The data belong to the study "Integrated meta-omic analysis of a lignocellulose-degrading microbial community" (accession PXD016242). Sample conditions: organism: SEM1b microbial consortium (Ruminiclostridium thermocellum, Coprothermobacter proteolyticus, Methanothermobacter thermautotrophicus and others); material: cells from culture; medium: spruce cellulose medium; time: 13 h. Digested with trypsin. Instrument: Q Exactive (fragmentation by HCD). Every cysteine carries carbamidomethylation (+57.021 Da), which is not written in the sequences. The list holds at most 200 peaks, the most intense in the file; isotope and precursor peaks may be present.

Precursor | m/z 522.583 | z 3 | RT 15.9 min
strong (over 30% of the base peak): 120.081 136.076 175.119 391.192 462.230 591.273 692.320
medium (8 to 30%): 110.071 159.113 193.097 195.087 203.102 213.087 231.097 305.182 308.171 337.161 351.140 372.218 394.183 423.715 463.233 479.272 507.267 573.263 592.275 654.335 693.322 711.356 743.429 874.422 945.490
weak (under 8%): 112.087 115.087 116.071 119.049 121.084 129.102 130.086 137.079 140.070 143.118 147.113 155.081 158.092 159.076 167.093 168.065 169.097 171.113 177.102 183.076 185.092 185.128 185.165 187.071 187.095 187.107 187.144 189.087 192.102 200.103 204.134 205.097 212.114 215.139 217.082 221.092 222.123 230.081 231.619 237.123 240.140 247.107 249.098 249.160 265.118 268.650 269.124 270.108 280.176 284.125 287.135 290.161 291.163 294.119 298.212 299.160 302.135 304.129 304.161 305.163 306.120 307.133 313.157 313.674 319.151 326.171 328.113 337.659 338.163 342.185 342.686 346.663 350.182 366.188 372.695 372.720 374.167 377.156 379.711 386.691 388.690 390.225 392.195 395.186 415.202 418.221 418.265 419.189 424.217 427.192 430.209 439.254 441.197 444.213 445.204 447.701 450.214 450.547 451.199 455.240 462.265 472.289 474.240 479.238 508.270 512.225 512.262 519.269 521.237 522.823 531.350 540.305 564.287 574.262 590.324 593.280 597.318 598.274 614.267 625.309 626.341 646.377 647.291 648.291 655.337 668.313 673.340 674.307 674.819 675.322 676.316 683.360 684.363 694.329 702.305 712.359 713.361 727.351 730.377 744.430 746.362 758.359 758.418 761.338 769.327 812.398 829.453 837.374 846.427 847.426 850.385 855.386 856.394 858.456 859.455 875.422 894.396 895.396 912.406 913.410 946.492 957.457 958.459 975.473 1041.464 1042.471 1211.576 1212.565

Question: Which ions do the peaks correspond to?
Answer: y1 175.119; y2 304.161; y3 391.192; y4 462.230; y4++ 231.619; y5 591.273; y6 692.320; y6++ 346.663; y7 855.386; y8 912.406; b2 200.103; b3 337.161; b4 394.183; b5 507.267; b6 654.335; b7 711.356; b8 874.422; b9 975.473; y1-NH3 158.092; y2-NH3 287.135; y3-NH3 374.167; y3-H2O++ 187.095; y4-NH3 445.204; y5-H2O 573.263; y6-H2O 674.307; y7-H2O 837.374; y7-H2O++ 419.189; y8-H2O 894.396; y8-H2O++ 447.701; y9-H2O 1041.464; y11-H2O 1211.576; y12-H2O++ 674.819; b2-NH3 183.076; b3-H2O 319.151; b4-NH3 377.156; b9-H2O 957.457; a4 366.188; a5 479.272; a6 626.341; a7 683.360; a8 846.427; int. GI-CO 143.118; int. AS 159.076; int. HG-CO 167.093; int. GI 171.113; int. FG-CO 177.102; int. SE-CO 189.087; int. GY-CO 193.097; int. HG 195.087; int. TE-CO 203.102; int. FG 205.097; int. TE-H2O 213.087; int. SE 217.082; int. GY 221.092; int. TE 231.097; int. YT-CO 237.123; int. YT-H2O 247.107; int. YT 265.118; int. TEA-H2O 284.125; int. TEA 302.135; int. HGI 308.171; int. HGIF 455.240; Imm-H 110.071; Imm-R-NH3 112.087; Imm-F 120.081; Imm-Y 136.076; Imm-F isotope 121.084; Imm-Y isotope 137.079; y2 isotope 305.163; b3 isotope 338.163; y3 isotope 392.195; b4 isotope 395.186; y4 isotope 463.233; b5 isotope 508.270; y5-H2O isotope 574.262; y5 isotope 592.275; y5 2nd isotope 593.280; b6 isotope 655.337; a7 isotope 684.363; y6 isotope 693.322; y6 2nd isotope 694.329; b7 isotope 712.359; b7 2nd isotope 713.361; a8 isotope 847.426; y7 isotope 856.394; b8 isotope 875.422; y8-H2O isotope 895.396; y8 isotope 913.410; b9-H2O isotope 958.459; y9-H2O isotope 1042.471

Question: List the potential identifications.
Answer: AQHGIFGYTEASER, high